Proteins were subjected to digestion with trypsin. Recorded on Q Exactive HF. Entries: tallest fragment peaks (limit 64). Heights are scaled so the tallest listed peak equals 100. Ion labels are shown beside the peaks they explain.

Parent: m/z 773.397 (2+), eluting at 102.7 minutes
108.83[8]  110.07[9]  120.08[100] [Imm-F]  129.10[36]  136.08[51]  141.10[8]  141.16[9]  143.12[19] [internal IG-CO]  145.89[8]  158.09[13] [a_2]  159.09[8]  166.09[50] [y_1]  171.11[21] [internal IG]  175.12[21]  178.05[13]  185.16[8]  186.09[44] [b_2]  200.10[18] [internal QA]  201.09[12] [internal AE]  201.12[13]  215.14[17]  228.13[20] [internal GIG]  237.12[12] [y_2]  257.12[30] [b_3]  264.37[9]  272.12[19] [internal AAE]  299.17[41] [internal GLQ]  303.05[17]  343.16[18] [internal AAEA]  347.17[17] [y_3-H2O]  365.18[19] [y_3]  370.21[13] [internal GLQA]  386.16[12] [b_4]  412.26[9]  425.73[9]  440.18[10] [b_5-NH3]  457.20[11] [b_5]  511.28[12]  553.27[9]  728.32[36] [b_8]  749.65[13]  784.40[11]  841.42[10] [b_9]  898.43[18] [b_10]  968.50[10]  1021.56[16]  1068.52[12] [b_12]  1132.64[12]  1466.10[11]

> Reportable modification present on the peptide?
Nope.

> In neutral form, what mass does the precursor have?
First m/z − 1.00728, then × 2: 1544.779 Da.

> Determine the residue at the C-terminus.
Phenylalanine (F).

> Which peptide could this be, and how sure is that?
1. NAAEAAEAIGIGLQAF, 99%

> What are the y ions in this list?
y1, y2 and y3.

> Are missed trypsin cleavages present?
No, none.

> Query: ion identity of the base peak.
The peak at m/z 120.08 is Imm-F: the immonium ion of phenylalanine.

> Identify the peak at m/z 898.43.
That peak, m/z 898.43, is b_10: the first 10 residues (NAAEAAEAIG), charge 1+.